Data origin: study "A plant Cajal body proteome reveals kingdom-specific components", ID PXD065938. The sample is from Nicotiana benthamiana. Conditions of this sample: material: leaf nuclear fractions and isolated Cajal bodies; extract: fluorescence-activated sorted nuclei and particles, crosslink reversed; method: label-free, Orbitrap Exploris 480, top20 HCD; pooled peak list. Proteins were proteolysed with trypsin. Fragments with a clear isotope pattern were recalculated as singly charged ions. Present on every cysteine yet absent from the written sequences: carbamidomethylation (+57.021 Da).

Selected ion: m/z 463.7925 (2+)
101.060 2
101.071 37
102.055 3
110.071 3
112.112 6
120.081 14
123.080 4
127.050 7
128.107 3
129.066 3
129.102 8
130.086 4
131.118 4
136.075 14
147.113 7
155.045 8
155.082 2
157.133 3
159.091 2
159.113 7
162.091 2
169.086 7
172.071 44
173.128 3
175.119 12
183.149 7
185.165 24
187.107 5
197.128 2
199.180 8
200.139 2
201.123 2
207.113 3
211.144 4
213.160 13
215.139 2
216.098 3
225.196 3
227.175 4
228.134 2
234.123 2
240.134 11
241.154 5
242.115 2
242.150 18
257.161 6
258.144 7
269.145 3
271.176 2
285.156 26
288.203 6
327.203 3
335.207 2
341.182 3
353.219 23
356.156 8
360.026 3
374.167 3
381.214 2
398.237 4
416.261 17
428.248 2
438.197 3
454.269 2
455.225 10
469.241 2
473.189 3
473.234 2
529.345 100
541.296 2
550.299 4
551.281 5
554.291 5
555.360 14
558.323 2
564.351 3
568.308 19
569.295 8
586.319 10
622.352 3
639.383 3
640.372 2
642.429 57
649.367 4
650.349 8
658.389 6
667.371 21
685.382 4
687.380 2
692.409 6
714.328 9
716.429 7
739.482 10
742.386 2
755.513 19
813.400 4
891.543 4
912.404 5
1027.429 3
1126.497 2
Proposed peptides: {"GNLILQLR": "confident"}
Modifications: none
Elemental formula: C41H75N13O11
Monoisotopic mass: 925.5709 Da
Error: -0.5 ppm
Bonds covered: 6 of 7
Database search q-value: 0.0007
Assigned peaks: y4 (529.35), y5 (642.43), b2 (172.07), Q immonium (101.07), b3 (285.16), y6 (755.51), y3 (416.26), y1 (175.12), b2-NH3 (155.05), y2 (288.20), a3 (257.16), b4 (398.24), b6-NH3 (622.35), b6 (639.38), y2-NH3 (271.18), b4-NH3 (381.21)